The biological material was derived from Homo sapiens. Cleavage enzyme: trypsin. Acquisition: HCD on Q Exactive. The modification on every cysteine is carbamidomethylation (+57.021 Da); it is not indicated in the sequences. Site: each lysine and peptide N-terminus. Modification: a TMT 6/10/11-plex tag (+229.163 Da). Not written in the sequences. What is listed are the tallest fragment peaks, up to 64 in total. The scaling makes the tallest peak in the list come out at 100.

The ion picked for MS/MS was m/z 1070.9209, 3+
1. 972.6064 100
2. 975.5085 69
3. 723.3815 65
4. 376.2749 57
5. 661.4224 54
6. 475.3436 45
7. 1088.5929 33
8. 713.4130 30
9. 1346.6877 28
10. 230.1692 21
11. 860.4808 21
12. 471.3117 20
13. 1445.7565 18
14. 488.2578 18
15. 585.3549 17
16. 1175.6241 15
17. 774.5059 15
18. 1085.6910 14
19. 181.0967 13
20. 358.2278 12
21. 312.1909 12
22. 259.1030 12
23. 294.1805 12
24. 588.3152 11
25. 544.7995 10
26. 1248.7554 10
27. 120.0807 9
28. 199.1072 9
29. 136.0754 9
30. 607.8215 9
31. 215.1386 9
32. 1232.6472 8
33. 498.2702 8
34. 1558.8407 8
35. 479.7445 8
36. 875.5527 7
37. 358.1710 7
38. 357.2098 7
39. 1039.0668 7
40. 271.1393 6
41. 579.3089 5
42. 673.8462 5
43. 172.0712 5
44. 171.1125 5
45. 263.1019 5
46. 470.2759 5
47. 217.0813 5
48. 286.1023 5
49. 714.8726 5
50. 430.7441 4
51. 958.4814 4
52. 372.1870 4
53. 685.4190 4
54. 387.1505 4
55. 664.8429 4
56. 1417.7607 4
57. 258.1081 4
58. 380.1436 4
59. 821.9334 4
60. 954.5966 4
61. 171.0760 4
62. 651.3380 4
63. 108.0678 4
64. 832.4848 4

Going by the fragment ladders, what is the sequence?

Precursor m/z 1070.9209, charge 3+, neutral mass 3209.741 Da.

y ladder (C-terminus first), start = water + proton (19.018):
y1 376.2749: +357.2571 = K(+229.16)
y2 475.3436: +99.0687 = V
y3 661.4224: +186.0788 = W
y4 774.5059: +113.0835 = L/I
y5 875.5527: +101.0468 = T
y6 972.6064: +97.0537 = P
y7 1085.6910: +113.0846 = L/I
y8 1248.7554: +163.0644 = Y
Subtract the last y ion from the whole peptide (MH+): 1961.99 = residues not identified by this step

Reading from the N-terminal end, the b series starts at a proton (1.007):
b1 358.2278: +357.2205 = Q with the terminal +229.16
b2 471.3117: +113.0839 = L/I
b3 585.3549: +114.0432 = N
b4 713.4130: +128.0581 = Q
b5 860.4808: +147.0678 = F
b6 975.5085: +115.0277 = D
b7 1088.5929: +113.0844 = L/I
b8 1175.6241: +87.0312 = S
b9 1232.6472: +57.0231 = G
b10 1346.6877: +114.0405 = N
b11 1445.7565: +99.0688 = V
b12 1558.8407: +113.0842 = L/I

Across the two ladders, b 1558.8407 to the complement of y 1248.7554: 404.16 = residues not identified by this step

From these steps alone: QLNQFDLSGNVL[gap 404.16]YLPTLWVK. L stands for leucine or isoleucine, which have the same mass.

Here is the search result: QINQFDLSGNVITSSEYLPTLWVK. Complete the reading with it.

404.16 Da is TSSE, whose residues add up to 404.154.
Total: 3209.738 Da calculated, 3209.741 Da from the precursor.

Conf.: 99%
Assigned peaks:
  376.2749 y1
  475.3436 y2
  661.4224 y3
  774.5059 y4
  875.5527 y5
  972.6064 y6
  1085.6910 y7
  1248.7554 y8
  358.2278 b1
  471.3117 b2
  585.3549 b3
  713.4130 b4
  860.4808 b5
  975.5085 b6
  1088.5929 b7
  1175.6241 b8
  1232.6472 b9
  1346.6877 b10
  1445.7565 b11
  1558.8407 b12
  954.5966 y6-H2O
  958.4814 b6-NH3
  685.4190 a4
  832.4848 a5
  1417.7607 a11
  171.1125 int(PT-CO)
  172.0712 int(GN)
  181.0967 int(PT-H2O)
  199.1072 int(PT)
  215.1386 int(IT)
  217.0813 int(SE)
  259.1030 int(SGN)
  263.1019 int(FD)
  271.1393 int(GNV)
  294.1805 int(LPT-H2O)
  312.1909 int(LPT)
  358.1710 int(SGNV)
  372.1870 int(LSGN)
  380.1436 int(SEY)
  498.2702 int(PTLW)
  120.0807 F immonium
  136.0754 Y immonium
  230.1692 intact tag